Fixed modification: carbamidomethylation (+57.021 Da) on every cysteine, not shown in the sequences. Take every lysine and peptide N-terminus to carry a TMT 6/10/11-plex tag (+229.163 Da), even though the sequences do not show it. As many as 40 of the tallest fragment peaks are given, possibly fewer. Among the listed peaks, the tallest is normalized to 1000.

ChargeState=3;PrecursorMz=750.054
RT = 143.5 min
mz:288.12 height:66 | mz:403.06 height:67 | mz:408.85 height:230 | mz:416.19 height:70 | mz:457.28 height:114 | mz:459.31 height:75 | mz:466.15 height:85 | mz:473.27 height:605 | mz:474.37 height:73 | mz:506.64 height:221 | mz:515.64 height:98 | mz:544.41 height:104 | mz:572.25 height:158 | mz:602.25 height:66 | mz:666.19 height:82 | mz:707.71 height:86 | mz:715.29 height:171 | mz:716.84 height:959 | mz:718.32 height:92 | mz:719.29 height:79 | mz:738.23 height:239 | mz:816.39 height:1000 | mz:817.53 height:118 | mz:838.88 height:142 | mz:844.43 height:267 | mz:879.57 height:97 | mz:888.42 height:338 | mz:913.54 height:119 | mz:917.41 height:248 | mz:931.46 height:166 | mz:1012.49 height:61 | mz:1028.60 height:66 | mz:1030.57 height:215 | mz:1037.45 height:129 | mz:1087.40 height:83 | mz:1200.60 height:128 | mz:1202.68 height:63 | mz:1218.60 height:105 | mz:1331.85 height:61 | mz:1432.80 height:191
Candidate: WDAIESVGDETPFVGQLR, probability 99%
Molecular formula: C98[13C]4H155N24[15N]O32
Peak identities:
m/z 288.12: y(2)+
m/z 408.85: y(7)++
m/z 459.31: y(8)++
m/z 473.27: y(4)+
m/z 474.37: y(4)+ M+1
m/z 544.41: b(8)++
m/z 572.25: y(5)+
m/z 602.25: b(3)+
m/z 666.19: b(10)++
m/z 715.29: b(4)+
m/z 716.84: b(11)++
m/z 816.39: y(7)+
m/z 817.53: y(7)+ M+1
m/z 838.88: b(13)++
m/z 844.43: b(5)+
m/z 879.57: b(14)-H2O++
m/z 888.42: b(14)++
m/z 913.54: b(6)-H2O+
m/z 931.46: b(6)+
m/z 1012.49: b(7)-H2O+
m/z 1030.57: b(7)+
m/z 1037.45: b(17)++
m/z 1087.40: b(8)+
m/z 1200.60: y(11)-H2O+
m/z 1202.68: b(9)+
m/z 1218.60: y(11)+
m/z 1331.85: b(10)+
m/z 1432.80: b(11)+

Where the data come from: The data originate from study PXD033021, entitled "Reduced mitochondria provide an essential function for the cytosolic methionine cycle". The sample comes from Paratrimastix pyriformis. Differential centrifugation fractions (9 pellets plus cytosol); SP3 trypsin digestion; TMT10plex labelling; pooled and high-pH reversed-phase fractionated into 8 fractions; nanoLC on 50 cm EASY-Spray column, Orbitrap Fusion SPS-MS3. Conditions of this sample: material: cells; tmt channels: differential centrifugation subcellular fractions (LOPIT). Protease: trypsin. Instrument and fragmentation method: Orbitrap Fusion, CID. MS2 resolution: low (0.5 m/z tolerance).